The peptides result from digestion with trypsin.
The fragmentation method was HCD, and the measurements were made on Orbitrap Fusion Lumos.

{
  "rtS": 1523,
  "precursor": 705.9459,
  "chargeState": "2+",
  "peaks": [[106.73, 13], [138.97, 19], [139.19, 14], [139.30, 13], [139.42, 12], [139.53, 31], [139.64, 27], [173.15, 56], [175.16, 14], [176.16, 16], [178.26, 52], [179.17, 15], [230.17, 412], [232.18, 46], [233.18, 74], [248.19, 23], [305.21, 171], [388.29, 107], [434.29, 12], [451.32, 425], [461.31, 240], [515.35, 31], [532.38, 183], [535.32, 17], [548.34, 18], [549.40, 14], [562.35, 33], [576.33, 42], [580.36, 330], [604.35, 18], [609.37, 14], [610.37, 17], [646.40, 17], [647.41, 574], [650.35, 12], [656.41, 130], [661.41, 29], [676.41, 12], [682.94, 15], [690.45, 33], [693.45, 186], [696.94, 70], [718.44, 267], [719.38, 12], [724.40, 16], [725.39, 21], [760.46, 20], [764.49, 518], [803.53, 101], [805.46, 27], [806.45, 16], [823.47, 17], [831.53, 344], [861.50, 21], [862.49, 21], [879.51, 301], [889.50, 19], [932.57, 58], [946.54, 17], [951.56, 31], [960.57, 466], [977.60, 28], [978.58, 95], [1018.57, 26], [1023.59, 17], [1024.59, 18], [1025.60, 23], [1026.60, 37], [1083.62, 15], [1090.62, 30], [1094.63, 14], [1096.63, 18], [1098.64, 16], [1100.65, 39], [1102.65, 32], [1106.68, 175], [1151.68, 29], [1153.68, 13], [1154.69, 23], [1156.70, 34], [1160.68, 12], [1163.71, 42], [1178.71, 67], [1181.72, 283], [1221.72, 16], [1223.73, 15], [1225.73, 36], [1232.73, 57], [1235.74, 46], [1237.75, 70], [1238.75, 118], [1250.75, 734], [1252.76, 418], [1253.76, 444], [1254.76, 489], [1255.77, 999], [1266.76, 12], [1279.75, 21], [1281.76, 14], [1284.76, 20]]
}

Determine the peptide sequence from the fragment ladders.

Since the precursor at m/z 705.9459 has charge 2+, its neutral mass is 1409.877 Da.

Series: y; read from: C-terminus; start: water plus a proton (19.018):
y1 451.32: +432.30 = K(+304.21)
y2 580.36: +129.04 = E
y3 693.45: +113.09 = L/I
y4 764.49: +71.04 = A
y5 879.51: +115.02 = D
Delta mass, final y ion to intact peptide (MH+): 531.37 = perhaps K(+304.21) + V (order unknown)

b series, N-terminal end first, starting from the mass of a proton (1.007):
b2 532.38: +531.37 = perhaps K(+304.21) + V (order unknown)
b3 647.41: +115.03 = D
b4 718.44: +71.03 = A
b5 831.53: +113.09 = L/I
b6 960.57: +129.04 = E
The last b ion falls 432.30 short of MH+ minus water, which corresponds to K(+304.21)

So far the sequence reads <531.37>DALEK[TMTpro], with masses in place of the unread parts. Each L may be isoleucine.

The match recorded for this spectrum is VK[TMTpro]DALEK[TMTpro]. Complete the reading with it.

531.37 Da is VK[TMTpro], whose residues add up to 531.371.
Calculated mass 1409.874 Da; observed 1409.877 Da.

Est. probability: 99%
Identified fragments: tag ion (305.21), y1-NH3 (434.29), y1 (451.32), b2-NH3 (515.35), b2 (532.38), y2-H2O (562.35), y2 (580.36), b3 (647.41), y6++ (656.41), a4 (690.45), y3 (693.45), precursor-H2O++ (696.94), b4 (718.44), y4 (764.49), a5 (803.53), b5 (831.53), y5-H2O (861.50), y5-NH3 (862.49), y5 (879.51), a6 (932.57), b6 (960.57)